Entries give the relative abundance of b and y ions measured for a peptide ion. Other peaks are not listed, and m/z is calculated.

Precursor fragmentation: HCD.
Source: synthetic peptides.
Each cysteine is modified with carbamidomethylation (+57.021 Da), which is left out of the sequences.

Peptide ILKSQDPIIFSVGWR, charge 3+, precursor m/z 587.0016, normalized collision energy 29
(175.119, 19%) <y1>
(227.175, 16%) <b2>
(343.198, 9%) <b6^2+>
(361.198, 7%) <y2>
(391.724, 18%) <b7^2+>
(418.220, 41%) <y3>
(448.266, 8%) <b8^2+>
(517.288, 27%) <y4>
(537.808, 5%) <y9^2+>
(604.320, 78%) <y5>
(685.388, 24%) <b6>
(751.389, 100%) <y6>
(766.915, 16%) <y13^2+>
(782.441, 24%) <b7>
(823.457, 10%) <y14^2+>
(864.473, 53%) <y7>
(895.525, 51%) <b8>
(1008.609, 16%) <b9>

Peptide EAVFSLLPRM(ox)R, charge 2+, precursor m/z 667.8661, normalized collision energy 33
(175.119, 49%) <y1>
(201.087, 100%) <b2>
(300.155, 58%) <b3>
(322.154, 5%) <y2>
(344.700, 7%) <y5^2+>
(401.242, 2%) <y6^2+>
(444.758, 3%) <y7^2+>
(447.224, 8%) <b4>
(518.292, 17%) <y8^2+>
(534.256, 11%) <b5>
(567.826, 16%) <y9^2+>
(575.308, 24%) <y4>
(603.345, 27%) <y10^2+>
(647.340, 13%) <b6>
(688.392, 10%) <y5>
(760.424, 2%) <b7>
(801.476, 7%) <y6>
(888.508, 14%) <y7>
(1013.578, 10%) <b9>
(1035.577, 11%) <y8>
(1160.613, 6%) <b10>

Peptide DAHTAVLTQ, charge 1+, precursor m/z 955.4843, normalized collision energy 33
(147.076, 4%) <y1>
(248.124, 9%) <y2>
(324.130, 55%) <b3>
(361.208, 2%) <y3>
(425.178, 60%) <b4>
(496.215, 100%) <b5>
(595.283, 91%) <b6>
(708.367, 23%) <b7>
(769.420, 3%) <y7>
(809.415, 6%) <b8>

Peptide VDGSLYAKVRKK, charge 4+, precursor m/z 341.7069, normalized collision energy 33
(147.113, 16%) <y1>
(215.103, 15%) <b2>
(272.124, 4%) <b3>
(275.208, 4%) <y2>
(329.740, 28%) <y5^2+>
(365.258, 52%) <y6^2+>
(431.309, 20%) <y3>
(446.790, 87%) <y7^2+>
(503.332, 22%) <y8^2+>
(530.377, 83%) <y4>
(546.848, 7%) <y9^2+>
(575.359, 11%) <y10^2+>
(658.472, 76%) <y5>
(729.509, 100%) <y6>
(892.573, 43%) <y7>

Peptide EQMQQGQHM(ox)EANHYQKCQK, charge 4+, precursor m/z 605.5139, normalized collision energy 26
(258.108, 10%) <b2>
(496.243, 2%) <y7^2+>
(530.570, 7%) <y12^3+>
(573.256, 2%) <y13^3+>
(592.263, 96%) <y14^3+>
(634.949, 51%) <y15^3+>
(677.635, 39%) <y16^3+>
(715.628, 13%) <b17^3+>
(721.316, 100%) <y17^3+>
(726.822, 3%) <y11^2+>
(758.314, 3%) <b18^3+>

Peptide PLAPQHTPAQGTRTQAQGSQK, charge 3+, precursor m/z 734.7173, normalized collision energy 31
(147.113, 9%) <y1>
(211.144, 52%) <b2>
(282.181, 41%) <b3>
(729.376, 64%) <y14^2+>
(779.900, 33%) <y15^2+>
(848.430, 32%) <y16^2+>
(960.985, 100%) <y18^2+>
(964.490, 8%) <b19^2+>
(996.504, 31%) <y19^2+>
(1028.520, 10%) <b20^2+>
(1457.745, 12%) <y14>

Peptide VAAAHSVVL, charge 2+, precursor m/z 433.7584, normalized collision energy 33
(132.102, 79%) <y1>
(171.113, 51%) <b2>
(225.627, 4%) <b5^2+>
(231.170, 27%) <y2>
(242.150, 7%) <b3>
(269.143, 20%) <b6^2+>
(313.187, 3%) <b4>
(318.677, 5%) <b7^2+>
(450.246, 31%) <b5>
(537.278, 100%) <b6>
(554.330, 11%) <y5>
(625.367, 3%) <y6>
(636.346, 92%) <b7>
(696.404, 9%) <y7>
(735.415, 20%) <b8>
(767.441, 15%) <y8>